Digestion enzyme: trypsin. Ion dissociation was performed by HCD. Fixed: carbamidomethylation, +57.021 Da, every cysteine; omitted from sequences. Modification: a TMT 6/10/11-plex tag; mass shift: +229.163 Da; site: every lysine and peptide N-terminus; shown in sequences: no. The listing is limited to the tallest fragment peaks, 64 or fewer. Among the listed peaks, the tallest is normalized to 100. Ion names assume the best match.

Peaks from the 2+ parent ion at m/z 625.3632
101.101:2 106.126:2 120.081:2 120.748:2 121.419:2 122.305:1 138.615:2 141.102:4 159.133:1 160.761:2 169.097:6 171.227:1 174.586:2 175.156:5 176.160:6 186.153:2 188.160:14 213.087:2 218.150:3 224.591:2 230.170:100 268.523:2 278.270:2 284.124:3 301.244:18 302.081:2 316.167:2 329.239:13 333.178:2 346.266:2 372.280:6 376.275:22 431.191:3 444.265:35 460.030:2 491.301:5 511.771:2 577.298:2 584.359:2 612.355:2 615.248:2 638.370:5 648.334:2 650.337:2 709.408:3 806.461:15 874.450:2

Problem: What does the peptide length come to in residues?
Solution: 7 residues long.

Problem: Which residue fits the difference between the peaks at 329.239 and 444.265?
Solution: The residue mass of aspartate (D) is 115.027, which matches the gap of 115.026.

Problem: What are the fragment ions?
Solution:
ion	m/z
y1	376.28
y2	491.30
y3	638.37
y4	709.41
y5	806.46
b1	329.24
b2	444.27
b4	612.36
b6	874.45
a1	301.24
a4	584.36
DPA internal	284.12
PAF internal	316.17
DPAF internal	431.19
immonium F	120.08
whole tag	230.17

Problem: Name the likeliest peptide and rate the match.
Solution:
* VDPAFDK, probability 99%